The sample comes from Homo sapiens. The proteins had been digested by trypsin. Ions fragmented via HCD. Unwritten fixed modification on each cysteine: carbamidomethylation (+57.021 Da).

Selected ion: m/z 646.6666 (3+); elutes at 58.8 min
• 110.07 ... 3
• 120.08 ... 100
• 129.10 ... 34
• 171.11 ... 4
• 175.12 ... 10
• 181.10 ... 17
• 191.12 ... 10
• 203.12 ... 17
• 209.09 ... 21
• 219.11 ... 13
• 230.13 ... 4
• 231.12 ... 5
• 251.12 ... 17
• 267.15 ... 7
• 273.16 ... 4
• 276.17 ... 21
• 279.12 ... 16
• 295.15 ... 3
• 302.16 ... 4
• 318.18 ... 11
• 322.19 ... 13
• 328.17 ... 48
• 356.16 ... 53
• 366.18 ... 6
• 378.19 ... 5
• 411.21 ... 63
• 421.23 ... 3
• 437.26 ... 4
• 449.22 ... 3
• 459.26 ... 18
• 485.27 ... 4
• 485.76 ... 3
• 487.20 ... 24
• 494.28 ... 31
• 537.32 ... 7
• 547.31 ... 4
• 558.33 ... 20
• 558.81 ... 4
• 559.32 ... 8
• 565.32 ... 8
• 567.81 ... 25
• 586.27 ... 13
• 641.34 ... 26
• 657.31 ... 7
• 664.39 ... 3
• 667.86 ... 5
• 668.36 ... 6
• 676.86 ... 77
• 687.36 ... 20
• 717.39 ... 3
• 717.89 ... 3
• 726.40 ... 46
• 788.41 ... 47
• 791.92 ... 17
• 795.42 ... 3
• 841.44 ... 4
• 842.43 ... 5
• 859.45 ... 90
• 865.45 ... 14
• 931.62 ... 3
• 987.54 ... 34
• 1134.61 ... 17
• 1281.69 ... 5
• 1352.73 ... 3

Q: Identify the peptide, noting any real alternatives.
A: [Gln->pyro-Glu]-QPFMVAFFKATEVHFR (99%)

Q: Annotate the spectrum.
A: H immonium (110.07) | F immonium (120.08) | int VA (171.11) | y1 (175.12) | a2 (181.10) | int AF-CO (191.12) | int MV-CO (203.12) | b2 (209.09) | int AF (219.11) | y3(2+) (230.13) | int MV (231.12) | int FM-CO (251.12) | int FF-CO (267.15) | int FK (276.17) | int FM (279.12) | int FF (295.15) | int MVA (302.16) | int VAF (318.18) | y2 (322.19) | a3 (328.17) | b3 (356.16) | int AFF (366.18) | int FMV (378.19) | int FMVA (449.22) | y8-H2O(2+) (485.27) | y8-NH3(2+) (485.76) | b4 (487.20) | y8(2+) (494.28) | y9-H2O(2+) (558.81) | y9(2+) (567.81) | b5 (586.27) | y10(2+) (641.34) | b6 (657.31) | y11-H2O(2+) (667.86) | y11-H2O(2+) iso1 (668.36) | y11(2+) (676.86) | y5 (687.36) | y12-H2O(2+) (717.39) | y12-NH3(2+) (717.89) | y12(2+) (726.40) | y6 (788.41) | y13(2+) (791.92) | y7-H2O (841.44) | y7 (859.45) | y14(2+) (865.45) | y8 (987.54) | y9 (1134.61) | y10 (1281.69) | y11 (1352.73)

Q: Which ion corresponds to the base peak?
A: m/z 120.08, ion F immonium, the immonium ion of phenylalanine.

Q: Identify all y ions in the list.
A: y1, y2, y3, y5, y6, y7, y8, y9, y10, y11, y12, y13 and y14.

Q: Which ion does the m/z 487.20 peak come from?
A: You are looking at b4 at m/z 487.20, which corresponds to the first 4 residues (QPFM), charge 1+.